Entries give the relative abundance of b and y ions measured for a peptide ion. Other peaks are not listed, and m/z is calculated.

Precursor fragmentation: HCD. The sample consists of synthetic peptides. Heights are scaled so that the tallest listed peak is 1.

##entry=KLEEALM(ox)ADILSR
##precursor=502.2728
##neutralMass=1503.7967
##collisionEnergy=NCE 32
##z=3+
mass         I(rel)       assignment
======================================
175.119      0.130        y1
242.186      0.030        b2
244.663      0.020        y4²⁺
262.151      0.220        y2
342.700      0.040        b6²⁺
371.229      0.050        b3
375.235      0.620        y3
411.213      0.060        y7²⁺
416.218      0.140        b7²⁺
467.755      0.010        y8²⁺
488.319      0.690        y4
500.271      0.080        b4
571.309      0.530        b5
603.346      0.610        y5
674.383      0.960        y6
684.393      1.000        b6
821.419      0.130        y7
831.428      0.090        b7
902.465      0.020        b8
1017.492     0.110        b9

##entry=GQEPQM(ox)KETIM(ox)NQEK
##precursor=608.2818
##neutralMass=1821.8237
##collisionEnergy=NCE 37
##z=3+
mass         I(rel)       assignment
======================================
147.113      0.140        y1
186.087      1.000        b2
276.155      0.070        y2
315.130      0.160        b3
389.692      0.030        y6²⁺
404.214      0.040        y3
518.257      0.250        y4
568.784      0.030        y9²⁺
642.302      0.100        y10²⁺
665.292      0.440        y5
754.858      0.300        y12²⁺
778.376      0.350        y6
879.424      0.250        y7
1008.467     0.180        y8
1136.562     0.090        y9

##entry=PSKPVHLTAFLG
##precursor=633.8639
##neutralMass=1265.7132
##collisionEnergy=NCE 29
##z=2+
mass         I(rel)       assignment
======================================
185.092      0.080        b2
189.123      0.210        y2
313.187      0.140        b3
336.192      0.040        y3
430.753      0.100        b8²⁺
466.272      0.490        b9²⁺
508.277      0.040        y5
509.308      0.030        b5
539.806      1.000        b10²⁺
541.821      0.030        y10²⁺
596.348      0.550        b11²⁺
646.367      0.070        b6
758.420      0.040        y7
759.451      0.080        b7
860.499      0.040        b8
931.536      0.190        b9
954.541      0.140        y9
1078.604     0.220        b10
1169.668     0.040        y11

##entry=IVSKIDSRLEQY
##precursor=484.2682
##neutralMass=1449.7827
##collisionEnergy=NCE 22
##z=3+
mass         I(rel)       assignment
======================================
182.081      0.530        y1
213.160      0.350        b2
300.192      0.020        b3
310.140      0.040        y2
428.287      0.020        b4
450.269      0.020        b8²⁺
506.811      0.030        b9²⁺
571.332      0.220        b10²⁺
576.306      0.020        y9²⁺
619.822      1.000        y10²⁺
635.362      0.830        b11²⁺
656.398      0.020        b6
669.357      0.430        y11²⁺
795.400      0.010        y6
910.427      0.020        y7
1023.511     0.020        y8

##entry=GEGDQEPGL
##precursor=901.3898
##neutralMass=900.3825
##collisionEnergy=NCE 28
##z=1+
mass         I(rel)       assignment
======================================
187.071      0.200        b2
189.123      0.160        y2
244.093      0.150        b3
286.176      0.990        y3
359.120      0.170        b4
415.219      0.150        y4
487.178      0.200        b5
543.277      0.030        y5
616.221      1.000        b6
713.274      0.070        b7
770.295      0.070        b8

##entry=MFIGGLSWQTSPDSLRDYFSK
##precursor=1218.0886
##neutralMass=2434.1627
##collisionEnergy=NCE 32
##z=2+
mass         I(rel)       assignment
======================================
147.113      0.080        y1
234.145      0.270        y2
279.116      0.920        b2
381.213      0.230        y3
392.200      0.120        b3
449.222      0.080        b4
506.243      0.310        b5
544.277      0.300        y4
619.327      0.190        b6
659.304      0.090        y5
706.359      0.100        b7
772.373      0.040        y13²⁺
815.405      0.160        y6
865.413      0.100        y14²⁺
892.439      0.050        b8
908.929      0.110        y15²⁺
928.489      0.080        y7
965.471      0.080        y16²⁺
993.981      0.140        y17²⁺
1015.521     0.750        y8
1020.497     0.100        b9
1022.492     0.270        y18²⁺
1079.034     0.270        y19²⁺
1121.545     0.040        b10
1130.548     0.100        y9
1152.568     0.090        y20²⁺
1227.600     1.000        y10
1314.632     0.650        y11
1415.680     0.780        y12
1420.657     0.040        b13
1543.739     0.480        y13
1729.818     0.270        y14
1816.850     0.370        y15
1891.901     0.070        b17
1929.934     0.030        y16
1986.956     0.050        y17

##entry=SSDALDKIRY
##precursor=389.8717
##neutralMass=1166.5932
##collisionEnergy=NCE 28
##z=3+
mass         I(rel)       assignment
======================================
175.071      0.160        b2
182.081      0.140        y1
290.098      0.030        b3
290.184      0.050        y4²⁺
338.182      0.100        y2
347.698      0.070        y5²⁺
361.135      0.020        b4
404.240      0.250        y6²⁺
439.758      0.500        y7²⁺
451.266      0.210        y3
497.272      0.790        y8²⁺
540.788      1.000        y9²⁺
579.361      0.270        y4
694.388      0.530        y5
807.472      0.180        y6
878.509      0.070        y7

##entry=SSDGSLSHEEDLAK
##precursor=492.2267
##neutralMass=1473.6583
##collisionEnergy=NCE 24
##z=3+
mass         I(rel)       assignment
======================================
147.113      0.030        y1
175.071      0.180        b2
218.150      0.020        y2
290.098      0.020        b3
331.234      0.040        y3
421.206      0.020        y7²⁺
464.722      0.040        y8²⁺
521.264      0.040        y9²⁺
564.780      0.060        y10²⁺
575.304      0.010        y5
593.291      0.340        y11²⁺
650.804      1.000        y12²⁺
694.320      0.270        y13²⁺
704.346      0.030        y6
841.405      0.030        y7
928.437      0.030        y8

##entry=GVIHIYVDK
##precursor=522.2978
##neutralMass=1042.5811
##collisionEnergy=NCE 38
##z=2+
mass         I(rel)       assignment
======================================
147.113      1.000        y1
157.097      0.210        b2
262.140      0.920        y2
270.181      0.050        b3
361.208      0.360        y3
387.711      0.560        y6²⁺
407.240      0.610        b4
444.253      0.090        y7²⁺
520.324      0.370        b5
524.271      0.720        y4
637.356      0.430        y5
683.388      0.250        b6
774.414      0.390        y6
782.456      0.050        b7
887.499      0.120        y7
897.483      0.110        b8

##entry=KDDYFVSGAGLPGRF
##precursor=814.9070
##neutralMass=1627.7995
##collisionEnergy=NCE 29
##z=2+
mass         I(rel)       assignment
======================================
244.129      0.190        b2
322.187      0.010        y2
359.156      0.270        b3
379.209      0.040        y3
476.262      0.660        y4
522.219      0.140        b4
589.346      0.060        y5
646.367      0.250        y6
669.288      0.220        b5
717.404      0.100        y7
732.367      0.100        b14²⁺
768.356      0.290        b6
774.426      0.390        y8
855.388      0.080        b7
861.458      1.000        y9
912.410      0.030        b8
960.526      0.510        y10
983.447      0.060        b9
1040.468     0.030        b10
1107.595     0.310        y11
1153.552     0.140        b11
1270.658     0.090        y12
1385.685     0.020        y13

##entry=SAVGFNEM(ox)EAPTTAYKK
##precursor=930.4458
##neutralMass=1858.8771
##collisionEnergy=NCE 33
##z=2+
mass         I(rel)       assignment
======================================
147.113      0.110        y1
159.076      0.160        b2
258.145      0.140        b3
275.208      0.130        y2
315.166      0.240        b4
438.271      0.210        y3
462.235      0.040        b5
509.308      0.160        y4
610.356      0.120        y5
699.832      0.140        y12²⁺
705.320      0.060        b7
773.366      0.120        y13²⁺
801.877      0.200        y14²⁺
808.456      1.000        y7
851.411      0.160        y15²⁺
879.493      0.450        y8
1008.536     0.260        y9
1052.435     0.050        b10
1155.571     0.220        y10
1284.614     0.140        y11
1398.657     0.200        y12
1602.747     0.040        y14

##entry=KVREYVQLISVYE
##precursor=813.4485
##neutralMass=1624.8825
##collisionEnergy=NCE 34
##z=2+
mass         I(rel)       assignment
======================================
148.060      0.150        y1
311.124      1.000        y2
384.272      0.030        b3
388.227      0.030        b6²⁺
410.192      0.020        y3
452.256      0.390        b7²⁺
497.224      0.030        y4
508.798      0.780        b8²⁺
513.314      0.030        b4
565.340      0.200        b9²⁺
608.856      0.210        b10²⁺
658.390      0.050        b11²⁺
676.378      0.060        b5
739.922      0.010        b12²⁺
775.446      0.130        b6
903.505      0.230        b7
1016.589     0.260        b8
1129.673     0.180        b9
1216.705     0.090        b10
1315.773     0.090        b11